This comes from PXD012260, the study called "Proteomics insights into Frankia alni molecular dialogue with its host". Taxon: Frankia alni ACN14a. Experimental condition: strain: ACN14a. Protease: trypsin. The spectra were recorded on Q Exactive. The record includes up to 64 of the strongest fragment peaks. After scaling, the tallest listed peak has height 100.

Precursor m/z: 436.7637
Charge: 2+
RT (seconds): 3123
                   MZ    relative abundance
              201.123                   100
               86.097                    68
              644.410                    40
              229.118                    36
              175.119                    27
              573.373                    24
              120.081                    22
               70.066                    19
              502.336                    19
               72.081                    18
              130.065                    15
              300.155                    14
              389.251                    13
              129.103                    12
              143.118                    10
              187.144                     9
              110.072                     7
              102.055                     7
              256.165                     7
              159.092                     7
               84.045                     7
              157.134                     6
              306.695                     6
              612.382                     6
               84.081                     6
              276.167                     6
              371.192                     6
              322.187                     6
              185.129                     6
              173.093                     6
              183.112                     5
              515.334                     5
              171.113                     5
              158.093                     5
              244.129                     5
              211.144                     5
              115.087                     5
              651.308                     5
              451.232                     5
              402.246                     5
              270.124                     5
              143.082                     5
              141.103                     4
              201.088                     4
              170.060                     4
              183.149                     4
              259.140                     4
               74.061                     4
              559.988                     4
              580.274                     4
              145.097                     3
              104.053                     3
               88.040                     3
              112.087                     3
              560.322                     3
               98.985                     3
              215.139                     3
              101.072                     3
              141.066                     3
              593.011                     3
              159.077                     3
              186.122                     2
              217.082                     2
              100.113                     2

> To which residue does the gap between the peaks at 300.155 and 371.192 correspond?
That is a gap of 71.037, so it matches alanine (A) (residue mass 71.037).

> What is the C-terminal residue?
That is arginine (R).

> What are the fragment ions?
* 175.12 = y1 +R
* 276.17 = y2 +T
* 389.25 = y3 +I
* 502.34 = y4 +L
* 573.37 = y5 +A
* 644.41 = y6 +A
* 229.12 = b2 +DL
* 300.16 = b3 +A
* 371.19 = b4 +A
* 158.09 = y1-NH3
* 259.14 = y2-NH3
* 88.04 = a1
* 201.12 = a2
* 115.09 = internal AA-CO
* 143.08 = internal AA
* 157.13 = internal LA-CO
* 185.13 = internal LA
* 187.14 = internal IT-CO
* 215.14 = internal IT
* 256.17 = internal LAA
* 74.06 = imm T
* 86.10 = imm L/I
* 112.09 = imm R-NH3

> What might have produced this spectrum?
#1 DLAALITR | 0.99
Probably mixed in: TAAVAEIAEEFR/3 at m/z 436.23, with b2 173.09, b3 244.13, y2 322.19, y3 451.23, y4 580.27, y5 651.31